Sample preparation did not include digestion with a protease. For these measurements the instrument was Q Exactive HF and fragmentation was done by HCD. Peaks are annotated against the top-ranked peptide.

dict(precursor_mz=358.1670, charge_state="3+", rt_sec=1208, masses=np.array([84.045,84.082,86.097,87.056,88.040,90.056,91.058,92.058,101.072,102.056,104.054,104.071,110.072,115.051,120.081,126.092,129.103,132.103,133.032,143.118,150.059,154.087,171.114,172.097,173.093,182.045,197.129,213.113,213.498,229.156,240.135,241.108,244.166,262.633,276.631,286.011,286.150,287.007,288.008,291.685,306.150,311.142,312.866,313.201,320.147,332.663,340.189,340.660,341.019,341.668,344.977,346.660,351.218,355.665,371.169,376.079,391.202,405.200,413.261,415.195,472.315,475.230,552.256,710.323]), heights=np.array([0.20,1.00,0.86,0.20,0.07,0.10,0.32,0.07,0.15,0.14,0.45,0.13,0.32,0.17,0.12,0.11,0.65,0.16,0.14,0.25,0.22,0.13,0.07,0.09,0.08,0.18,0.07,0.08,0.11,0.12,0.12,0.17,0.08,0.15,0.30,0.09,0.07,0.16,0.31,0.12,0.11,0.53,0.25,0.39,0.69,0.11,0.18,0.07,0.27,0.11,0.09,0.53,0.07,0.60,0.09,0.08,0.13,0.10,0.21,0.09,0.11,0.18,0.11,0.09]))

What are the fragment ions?
Imm-E-H2O	84.05
Imm-N	87.06
Imm-E	102.06
Imm-M	104.05
Imm-H	110.07
y1	150.06
b4 2+	276.63
b2	286.15
b5-H2O 2+	311.14
b5 2+	320.15
b6-H2O 2+	346.66
b6 2+	355.67
b7 2+	405.20
b3	415.20
b4	552.26
b6	710.32

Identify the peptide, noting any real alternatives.
REEHSAVNM, 0.99

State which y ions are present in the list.
y1.